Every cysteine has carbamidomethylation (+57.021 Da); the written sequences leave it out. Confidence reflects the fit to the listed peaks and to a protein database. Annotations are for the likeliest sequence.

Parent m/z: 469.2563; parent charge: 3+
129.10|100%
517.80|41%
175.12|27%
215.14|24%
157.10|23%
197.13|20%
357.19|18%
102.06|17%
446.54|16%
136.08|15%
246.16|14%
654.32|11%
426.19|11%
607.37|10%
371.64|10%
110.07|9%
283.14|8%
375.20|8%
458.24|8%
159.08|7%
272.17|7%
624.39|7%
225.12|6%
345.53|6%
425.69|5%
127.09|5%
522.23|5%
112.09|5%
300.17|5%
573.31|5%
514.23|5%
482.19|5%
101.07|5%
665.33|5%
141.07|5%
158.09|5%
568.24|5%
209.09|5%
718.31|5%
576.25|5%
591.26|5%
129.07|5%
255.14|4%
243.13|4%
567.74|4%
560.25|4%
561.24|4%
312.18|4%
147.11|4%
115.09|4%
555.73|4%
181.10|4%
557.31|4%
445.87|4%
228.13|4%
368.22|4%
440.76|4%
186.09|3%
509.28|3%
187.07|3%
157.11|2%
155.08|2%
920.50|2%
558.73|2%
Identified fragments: 101.07 (imm Q) | 102.06 (a1) | 112.09 (imm R-NH3) | 157.11 (y1-H2O) | 158.09 (y1-NH3) | 175.12 (y1) | 215.14 (a2) | 225.12 (b2-H2O) | 243.13 (b2) | 255.14 (y2-NH3) | 272.17 (y2) | 283.14 (internal-PGQ) | 345.53 (y9+++) | 368.22 (y6-NH3++) | 440.76 (y7++) | 509.28 (y9-NH3++) | 517.80 (y9++) | 573.31 (y10-H2O++) | 607.37 (y5-NH3) | 624.39 (y5) | 654.32 (b6) | 920.50 (y8-NH3)
Suggested sequence: ELEPGQQPVRPR
Certainty: 99%
Modifications: none
Precursor error: -0.2 ppm
Cleavages seen: 7 of 11
Protein: Tyrosine specific protein phosphatases domain-containing protein (PHATRDRAFT_45376, B7FXG9)
Protein positions: 200-211

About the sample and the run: Sample organism: Phaeodactylum tricornutum. Sample conditions: strain: Pt1 CCMP2561; material: cells; time: 7 days. Enzyme: trypsin. Mass spectrometer: Q Exactive HF. Fragmentation method: HCD.